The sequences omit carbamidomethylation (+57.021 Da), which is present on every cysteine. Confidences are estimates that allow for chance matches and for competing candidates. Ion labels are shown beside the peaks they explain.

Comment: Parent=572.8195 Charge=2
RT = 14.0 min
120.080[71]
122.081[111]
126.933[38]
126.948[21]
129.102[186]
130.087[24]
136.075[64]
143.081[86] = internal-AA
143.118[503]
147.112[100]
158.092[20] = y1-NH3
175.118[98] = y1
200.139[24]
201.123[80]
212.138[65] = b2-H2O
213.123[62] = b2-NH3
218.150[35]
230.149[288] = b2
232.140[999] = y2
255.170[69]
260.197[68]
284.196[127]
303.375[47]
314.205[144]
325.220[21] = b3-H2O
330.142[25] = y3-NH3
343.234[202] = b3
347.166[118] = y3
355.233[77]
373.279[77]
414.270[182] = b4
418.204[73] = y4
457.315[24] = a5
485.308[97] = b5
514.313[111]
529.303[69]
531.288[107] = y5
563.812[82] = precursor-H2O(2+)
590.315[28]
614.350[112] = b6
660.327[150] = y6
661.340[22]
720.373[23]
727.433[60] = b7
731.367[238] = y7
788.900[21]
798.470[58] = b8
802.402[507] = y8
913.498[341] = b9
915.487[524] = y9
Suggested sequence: TKLAAELAN[+0.9840]GR (50%); else TKLAAEIAN[+0.9840]GR (50%)
Leucine and isoleucine cannot be told apart here.

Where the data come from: The protease here was trypsin. Fragmentation mode: HCD.